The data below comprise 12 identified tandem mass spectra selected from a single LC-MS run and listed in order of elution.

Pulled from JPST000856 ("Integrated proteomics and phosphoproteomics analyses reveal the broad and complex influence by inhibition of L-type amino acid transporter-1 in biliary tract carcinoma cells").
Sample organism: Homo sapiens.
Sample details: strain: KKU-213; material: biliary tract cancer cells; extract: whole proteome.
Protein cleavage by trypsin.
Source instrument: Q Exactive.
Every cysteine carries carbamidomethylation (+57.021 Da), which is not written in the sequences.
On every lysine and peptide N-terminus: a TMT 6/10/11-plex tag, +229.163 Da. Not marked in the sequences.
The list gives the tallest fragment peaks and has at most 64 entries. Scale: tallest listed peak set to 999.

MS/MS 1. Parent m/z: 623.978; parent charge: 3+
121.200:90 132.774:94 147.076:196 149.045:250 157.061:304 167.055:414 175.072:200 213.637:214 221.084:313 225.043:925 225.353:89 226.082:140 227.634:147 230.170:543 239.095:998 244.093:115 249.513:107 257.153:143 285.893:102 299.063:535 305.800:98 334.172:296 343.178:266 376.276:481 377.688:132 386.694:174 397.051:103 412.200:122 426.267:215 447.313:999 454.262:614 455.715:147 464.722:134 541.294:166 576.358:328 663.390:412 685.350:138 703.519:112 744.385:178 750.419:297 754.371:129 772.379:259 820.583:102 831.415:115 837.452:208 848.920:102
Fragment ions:
376.276 y1
447.313 y2
576.358 y3
663.390 y4
750.419 y5
837.452 y6
454.262 b2
227.634 b2++
541.294 b3
685.350 b5
343.178 b5++
772.379 b6
386.694 b6++
334.172 b5-H2O++
754.371 b6-H2O
377.688 b6-H2O++
464.722 b8-H2O++
426.267 a2
744.385 a6
147.076 internal SS-CO
157.061 internal SS-H2O
175.072 internal SS
230.170 tag ion
Call: SHSSGSSSSSSSEAK
Estimated confidence: 0.99
Lower-ranked matches: none close
Mods: only the fixed ones
Elemental formula: C68[13C]8H126N20[15N]2O32
Monoisotopic mass: 1868.9118 Da
Intensity explained: 56%
Backbone bonds with an ion: 10 of 14

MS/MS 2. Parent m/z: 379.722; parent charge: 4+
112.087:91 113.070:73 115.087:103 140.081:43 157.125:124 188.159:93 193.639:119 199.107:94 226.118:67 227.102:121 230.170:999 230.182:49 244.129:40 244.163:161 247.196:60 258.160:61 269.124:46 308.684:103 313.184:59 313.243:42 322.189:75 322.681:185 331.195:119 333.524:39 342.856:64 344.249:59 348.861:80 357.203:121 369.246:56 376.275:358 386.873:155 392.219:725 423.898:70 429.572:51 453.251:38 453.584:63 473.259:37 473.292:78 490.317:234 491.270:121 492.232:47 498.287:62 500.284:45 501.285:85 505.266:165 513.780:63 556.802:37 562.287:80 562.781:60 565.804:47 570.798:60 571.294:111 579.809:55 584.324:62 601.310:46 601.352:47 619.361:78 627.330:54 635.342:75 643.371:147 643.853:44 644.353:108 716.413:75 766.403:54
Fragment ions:
376.275 y1
490.317 y2
619.361 y3
716.413 y4
501.285 y6++
565.804 y7++
193.639 b1++
258.160 b2++
644.353 b3
322.681 b3++
513.780 b6++
342.856 b6+++
570.798 b7++
473.292 y2-NH3
601.352 y3-H2O
556.802 y7-H2O++
498.287 b2-NH3
627.330 b3-NH3
392.219 b4-NH3++
505.266 b6-NH3++
562.287 b7-NH3++
112.087 imm. R-NH3
230.170 tag ion
Call: REERPENK
Estimated confidence: 0.99
Lower-ranked matches: none close
Mods: only the fixed ones
Elemental formula: C58[13C]8H112N18[15N]2O20
Monoisotopic mass: 1514.8571 Da
Intensity explained: 56%
Backbone bonds with an ion: 7 of 7

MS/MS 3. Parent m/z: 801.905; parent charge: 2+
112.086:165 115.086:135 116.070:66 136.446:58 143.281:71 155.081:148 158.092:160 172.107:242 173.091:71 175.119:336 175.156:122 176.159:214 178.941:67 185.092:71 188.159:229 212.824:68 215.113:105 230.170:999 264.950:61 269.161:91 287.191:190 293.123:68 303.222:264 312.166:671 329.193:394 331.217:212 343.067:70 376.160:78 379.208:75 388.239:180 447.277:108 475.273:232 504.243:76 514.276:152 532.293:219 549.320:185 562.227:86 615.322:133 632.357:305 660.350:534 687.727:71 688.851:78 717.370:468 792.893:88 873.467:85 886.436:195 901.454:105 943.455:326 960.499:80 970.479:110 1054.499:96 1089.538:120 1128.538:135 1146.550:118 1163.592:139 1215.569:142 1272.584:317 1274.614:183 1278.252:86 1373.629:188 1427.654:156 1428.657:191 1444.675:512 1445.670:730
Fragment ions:
175.119 y1
329.193 y3
514.276 y5
615.322 y6
886.436 y9
943.455 y10
1128.538 y12
1215.569 y13
1272.584 y14
331.217 b1
388.239 b2
475.273 b3
532.293 b4
660.350 b5
717.370 b6
901.454 b8
1089.538 b10
1146.550 b11
1274.614 b12
158.092 y1-NH3
215.113 y2-NH3
312.166 y3-NH3
1054.499 y11-NH3
970.479 b9-H2O
303.222 a1
447.277 a3
632.357 a5
873.467 a8
792.893 parent-H2O++
155.081 internal GP
185.092 internal PS
112.086 imm. R-NH3
230.170 tag ion
Call: TGSGQGPSSTGQPGR
Estimated confidence: 0.99
Lower-ranked matches: none close
Mods: only the fixed ones
Elemental formula: C61[13C]4H108N21[15N]O25
Monoisotopic mass: 1601.7961 Da
Intensity explained: 63%
Backbone bonds with an ion: 12 of 14

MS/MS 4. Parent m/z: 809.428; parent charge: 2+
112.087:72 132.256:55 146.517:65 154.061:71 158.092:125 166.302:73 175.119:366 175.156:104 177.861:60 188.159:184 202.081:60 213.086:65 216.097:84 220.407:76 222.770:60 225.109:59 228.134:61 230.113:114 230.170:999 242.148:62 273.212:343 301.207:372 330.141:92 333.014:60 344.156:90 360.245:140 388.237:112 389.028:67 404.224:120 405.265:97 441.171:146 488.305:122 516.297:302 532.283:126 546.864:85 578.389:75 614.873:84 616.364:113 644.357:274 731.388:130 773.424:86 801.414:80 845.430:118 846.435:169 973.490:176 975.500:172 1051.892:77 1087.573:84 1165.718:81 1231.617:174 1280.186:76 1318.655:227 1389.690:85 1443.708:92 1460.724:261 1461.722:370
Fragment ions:
175.119 y1
404.224 y3
532.283 y4
773.424 y6
301.207 b1
388.237 b2
516.297 b3
644.357 b4
731.388 b5
845.430 b6
973.490 b7
158.092 y1-NH3
273.212 a1
360.245 a2
488.305 a3
616.364 a4
330.141 internal QSN
344.156 internal SQQ
112.087 imm. R-NH3
230.170 tag ion
Call: ASQQSNQIQTQR
Estimated confidence: 0.99
Lower-ranked matches: none close
Mods: only the fixed ones
Elemental formula: C62[13C]4H113N22[15N]O24
Monoisotopic mass: 1616.8433 Da
Intensity explained: 53%
Backbone bonds with an ion: 10 of 11

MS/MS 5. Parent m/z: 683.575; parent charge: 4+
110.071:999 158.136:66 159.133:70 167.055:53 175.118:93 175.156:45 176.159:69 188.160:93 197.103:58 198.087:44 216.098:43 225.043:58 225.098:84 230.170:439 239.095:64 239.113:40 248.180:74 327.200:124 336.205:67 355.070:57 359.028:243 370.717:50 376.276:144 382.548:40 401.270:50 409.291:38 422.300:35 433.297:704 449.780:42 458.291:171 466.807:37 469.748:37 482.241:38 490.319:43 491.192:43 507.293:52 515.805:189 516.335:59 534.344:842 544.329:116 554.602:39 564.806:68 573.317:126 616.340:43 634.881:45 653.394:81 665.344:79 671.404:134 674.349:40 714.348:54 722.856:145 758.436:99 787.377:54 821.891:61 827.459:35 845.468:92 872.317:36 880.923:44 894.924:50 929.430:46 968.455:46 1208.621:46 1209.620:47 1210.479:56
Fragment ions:
376.276 y1
433.297 y2
534.344 y3
671.404 y4
336.205 y4++
758.436 y5
845.468 y6
458.291 b4++
515.805 b5++
573.317 b6++
382.548 b6+++
516.335 y3-H2O
653.394 y4-H2O
327.200 y4-H2O++
370.717 y5-H2O++
827.459 y6-H2O
449.780 b4-NH3++
507.293 b5-NH3++
564.806 b6-NH3++
665.344 b8-H3PO4++
722.856 b9-H3PO4++
787.377 b10-H3PO4++
894.924 b12-H3PO4++
197.103 internal SH-CO
198.087 internal SQ-H2O
216.098 internal SQ
225.098 internal SH
239.113 internal HT
110.071 imm. H
230.170 tag ion
Call: GRKDDDS[Phospho]DDESQSSHTGK
Estimated confidence: 0.99
Lower-ranked matches: none close
Mods: phosphorylation on S7
Elemental formula: C98[13C]12H179N29[15N]3O46P
Monoisotopic mass: 2730.2702 Da
Intensity explained: 72%
Backbone bonds with an ion: 9 of 17

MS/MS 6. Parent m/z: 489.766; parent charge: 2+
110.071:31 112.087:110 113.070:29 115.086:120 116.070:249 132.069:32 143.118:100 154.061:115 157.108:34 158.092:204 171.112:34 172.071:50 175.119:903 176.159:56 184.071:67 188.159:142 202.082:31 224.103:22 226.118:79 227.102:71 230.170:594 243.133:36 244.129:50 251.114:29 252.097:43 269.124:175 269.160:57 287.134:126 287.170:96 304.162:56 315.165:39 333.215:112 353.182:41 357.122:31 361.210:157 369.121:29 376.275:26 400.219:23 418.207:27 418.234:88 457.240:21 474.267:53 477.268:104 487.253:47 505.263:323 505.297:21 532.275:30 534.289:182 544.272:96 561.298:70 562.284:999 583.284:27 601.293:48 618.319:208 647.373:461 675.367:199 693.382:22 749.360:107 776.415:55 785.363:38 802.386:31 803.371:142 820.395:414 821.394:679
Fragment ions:
175.119 y1
304.162 y2
474.267 y4
561.298 y5
618.319 y6
361.210 b1
418.234 b2
505.263 b3
562.284 b4
675.367 b5
157.108 y1-H2O
158.092 y1-NH3
287.134 y2-NH3
457.240 y4-NH3
601.293 y6-NH3
400.219 b2-H2O
487.253 b3-H2O
544.272 b4-H2O
333.215 a1
477.268 a3
534.289 a4
647.373 a5
143.118 internal GI-CO
171.112 internal GI
184.071 internal GSG-H2O
202.082 internal GSG
243.133 internal IE
315.165 internal GSGI
112.087 imm. R-NH3
230.170 tag ion
Call: MGSGIER
Estimated confidence: 0.99
Lower-ranked matches: none close
Mods: only the fixed ones
Elemental formula: C37[13C]4H72N11[15N]O13S
Monoisotopic mass: 977.5167 Da
Intensity explained: 64%
Backbone bonds with an ion: 6 of 6

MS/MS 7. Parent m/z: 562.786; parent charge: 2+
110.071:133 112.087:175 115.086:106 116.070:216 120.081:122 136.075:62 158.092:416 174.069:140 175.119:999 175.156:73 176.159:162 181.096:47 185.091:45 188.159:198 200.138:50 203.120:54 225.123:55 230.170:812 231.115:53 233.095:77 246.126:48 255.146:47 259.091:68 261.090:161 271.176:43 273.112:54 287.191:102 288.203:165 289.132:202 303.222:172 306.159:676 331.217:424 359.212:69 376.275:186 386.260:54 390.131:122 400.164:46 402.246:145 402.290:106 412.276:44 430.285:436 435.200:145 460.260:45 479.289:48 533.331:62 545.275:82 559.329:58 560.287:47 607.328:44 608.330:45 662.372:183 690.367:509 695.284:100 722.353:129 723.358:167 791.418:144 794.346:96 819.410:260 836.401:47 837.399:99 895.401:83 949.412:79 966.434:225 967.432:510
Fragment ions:
175.119 y1
306.159 y2
435.200 y3
695.284 y5
794.346 y6
331.217 b1
430.285 b2
690.367 b4
819.410 b5
158.092 y1-NH3
289.132 y2-NH3
412.276 b2-H2O
303.222 a1
402.290 a2
533.331 a3
662.372 a4
791.418 a5
203.120 internal VM-CO
231.115 internal VM
233.095 internal ME-CO
259.091 internal EE
261.090 internal ME
390.131 internal MEE
112.087 imm. R-NH3
230.170 tag ion
Call: TVMEEMR
Estimated confidence: 0.95
Lower-ranked matches: none close
Mods: only the fixed ones
Elemental formula: C43[13C]4H82N11[15N]O15S2
Monoisotopic mass: 1123.5569 Da
Intensity explained: 61%
Backbone bonds with an ion: 5 of 6

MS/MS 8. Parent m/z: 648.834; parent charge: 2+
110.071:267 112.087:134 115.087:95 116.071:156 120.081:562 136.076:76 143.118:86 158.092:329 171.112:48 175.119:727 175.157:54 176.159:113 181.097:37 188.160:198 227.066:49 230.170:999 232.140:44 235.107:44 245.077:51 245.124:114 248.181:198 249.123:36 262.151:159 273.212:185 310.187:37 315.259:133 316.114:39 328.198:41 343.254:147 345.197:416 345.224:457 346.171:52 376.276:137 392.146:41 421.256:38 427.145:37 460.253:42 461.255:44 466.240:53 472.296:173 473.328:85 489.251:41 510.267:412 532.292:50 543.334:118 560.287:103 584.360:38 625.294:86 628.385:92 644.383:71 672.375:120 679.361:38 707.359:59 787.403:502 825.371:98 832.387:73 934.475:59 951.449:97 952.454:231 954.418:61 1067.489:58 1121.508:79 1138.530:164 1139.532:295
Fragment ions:
175.119 y1
262.151 y2
510.267 y4
625.294 y5
825.371 y7
954.418 y8
343.254 b1
472.296 b2
543.334 b3
672.375 b4
787.403 b5
934.475 b6
158.092 y1-NH3
245.124 y2-NH3
346.171 y3-NH3
315.259 a1
644.383 a4
316.114 internal AED
392.146 internal EDF
112.087 imm. R-NH3
120.081 imm. F
230.170 tag ion
Call: IEAEDFTSR
Estimated confidence: 0.99
Lower-ranked matches: none close
Mods: only the fixed ones
Elemental formula: C53[13C]4H90N13[15N]O20
Monoisotopic mass: 1295.6560 Da
Intensity explained: 53%
Backbone bonds with an ion: 8 of 8

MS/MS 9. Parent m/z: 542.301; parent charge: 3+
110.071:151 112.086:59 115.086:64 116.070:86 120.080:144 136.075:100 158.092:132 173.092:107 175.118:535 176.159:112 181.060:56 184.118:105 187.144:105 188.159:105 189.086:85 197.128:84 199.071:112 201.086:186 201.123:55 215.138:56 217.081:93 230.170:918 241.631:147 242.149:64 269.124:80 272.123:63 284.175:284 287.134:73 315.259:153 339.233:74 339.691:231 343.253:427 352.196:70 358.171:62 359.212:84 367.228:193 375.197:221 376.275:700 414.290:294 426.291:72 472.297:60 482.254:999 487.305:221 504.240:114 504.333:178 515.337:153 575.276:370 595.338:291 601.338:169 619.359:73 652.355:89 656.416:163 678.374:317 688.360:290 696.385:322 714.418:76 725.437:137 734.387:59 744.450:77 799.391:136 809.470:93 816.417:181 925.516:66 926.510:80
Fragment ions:
175.118 y1
375.197 y3
504.240 y4
575.276 y5
688.360 y6
816.417 y7
367.228 b1
184.118 b1++
482.254 b2
241.631 b2++
595.338 b3
696.385 b4
809.470 b5
158.092 y1-NH3
287.134 y2-NH3
358.171 y3-NH3
799.391 y7-NH3
678.374 b4-H2O
339.691 b4-H2O++
652.355 b10-H2O++
339.233 a1
173.092 internal AE-CO
187.144 internal IT-CO
197.128 internal IT-H2O
201.086 internal AE
215.138 internal IT
242.149 internal LQ
272.123 internal AEA
110.071 imm. H
112.086 imm. R-NH3
230.170 tag ion
Call: HDITLQLAEAER
Estimated confidence: 0.99
Lower-ranked matches: none close
Mods: only the fixed ones
Elemental formula: C67[13C]4H118N19[15N]O23
Monoisotopic mass: 1623.8783 Da
Intensity explained: 59%
Backbone bonds with an ion: 10 of 11

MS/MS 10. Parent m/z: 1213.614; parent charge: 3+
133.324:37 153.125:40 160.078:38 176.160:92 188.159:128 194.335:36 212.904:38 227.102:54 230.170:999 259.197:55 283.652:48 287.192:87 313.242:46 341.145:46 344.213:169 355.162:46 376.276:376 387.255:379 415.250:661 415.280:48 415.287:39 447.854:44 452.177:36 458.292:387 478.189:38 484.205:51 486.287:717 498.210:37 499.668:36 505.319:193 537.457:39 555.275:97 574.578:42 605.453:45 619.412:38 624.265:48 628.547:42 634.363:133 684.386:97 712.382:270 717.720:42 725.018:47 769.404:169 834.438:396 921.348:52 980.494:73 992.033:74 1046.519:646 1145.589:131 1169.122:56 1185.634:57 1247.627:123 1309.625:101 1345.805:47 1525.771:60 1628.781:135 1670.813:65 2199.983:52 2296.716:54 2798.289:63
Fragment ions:
376.276 y1
505.319 y2
634.363 y3
834.438 y5
1046.519 y7
1145.589 y8
1628.781 y12
287.192 b1
344.213 b2
415.250 b3
486.287 b4
712.382 b6
769.404 b7
980.494 b9
1309.625 b12
1247.627 b21++
259.197 a1
387.255 a3
458.292 a4
684.386 a6
227.102 internal PE
341.145 internal PNE
355.162 internal PEQ
415.287 internal GK
484.205 internal PEQE
624.265 internal PEGPNE
230.170 tag ion
Call: GGAAPEGPNEAEVTSGKPEQEVPDAEEEK
Estimated confidence: 0.99
Lower-ranked matches: none close
Mods: only the fixed ones
Elemental formula: C146[13C]12H251N36[15N]3O58
Monoisotopic mass: 3637.8204 Da
Intensity explained: 79%
Backbone bonds with an ion: 15 of 28

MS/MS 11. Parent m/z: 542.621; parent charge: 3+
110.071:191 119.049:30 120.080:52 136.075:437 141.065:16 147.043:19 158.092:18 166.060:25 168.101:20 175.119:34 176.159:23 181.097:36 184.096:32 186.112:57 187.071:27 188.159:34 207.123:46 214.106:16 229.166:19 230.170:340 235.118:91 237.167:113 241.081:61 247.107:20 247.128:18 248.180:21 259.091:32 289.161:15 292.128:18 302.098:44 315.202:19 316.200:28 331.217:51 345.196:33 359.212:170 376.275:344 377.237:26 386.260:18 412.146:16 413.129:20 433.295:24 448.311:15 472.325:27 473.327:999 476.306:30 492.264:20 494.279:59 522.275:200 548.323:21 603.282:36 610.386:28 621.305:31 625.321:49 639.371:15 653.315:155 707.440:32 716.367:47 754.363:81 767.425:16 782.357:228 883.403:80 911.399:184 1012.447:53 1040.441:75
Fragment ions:
376.275 y1
473.327 y2
237.167 y2++
359.212 b1
522.275 b2
653.315 b3
782.357 b4
911.399 b5
1040.441 b6
331.217 a1
494.279 a2
625.321 a3
754.363 a4
883.403 a5
1012.447 a6
241.081 internal EE-H2O
259.091 internal EE
136.075 imm. Y
230.170 tag ion
Call: EYMEEEIPK
Estimated confidence: 0.99
Lower-ranked matches: none close
Mods: only the fixed ones
Elemental formula: C67[13C]8H118N12[15N]2O23S
Monoisotopic mass: 1624.8424 Da
Intensity explained: 72%
Backbone bonds with an ion: 8 of 8

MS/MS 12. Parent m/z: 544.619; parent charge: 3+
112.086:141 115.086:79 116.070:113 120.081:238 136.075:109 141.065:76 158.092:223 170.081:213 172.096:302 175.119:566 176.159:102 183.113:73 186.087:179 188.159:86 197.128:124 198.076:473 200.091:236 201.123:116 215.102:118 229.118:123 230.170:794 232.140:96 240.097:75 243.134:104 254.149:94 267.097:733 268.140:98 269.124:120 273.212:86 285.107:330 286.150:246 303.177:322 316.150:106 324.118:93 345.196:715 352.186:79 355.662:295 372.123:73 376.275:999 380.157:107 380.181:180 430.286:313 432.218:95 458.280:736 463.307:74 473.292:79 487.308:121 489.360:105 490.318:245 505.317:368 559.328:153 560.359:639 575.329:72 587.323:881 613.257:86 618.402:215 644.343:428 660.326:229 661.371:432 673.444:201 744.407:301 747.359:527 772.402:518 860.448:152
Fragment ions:
175.119 y1
303.177 y2
432.218 y3
660.326 y5
747.359 y6
860.448 y7
345.196 b1
458.280 b2
587.323 b3
644.343 b4
772.402 b5
158.092 y1-NH3
286.150 y2-NH3
430.286 a2
559.328 a3
744.407 a5
316.150 internal LSD
112.086 imm. R-NH3
230.170 tag ion
Call: DLEGQLSDLEQR
Estimated confidence: 0.99
Lower-ranked matches: none close
Mods: only the fixed ones
Elemental formula: C65[13C]4H115N18[15N]O26
Monoisotopic mass: 1630.8365 Da
Intensity explained: 45%
Backbone bonds with an ion: 10 of 11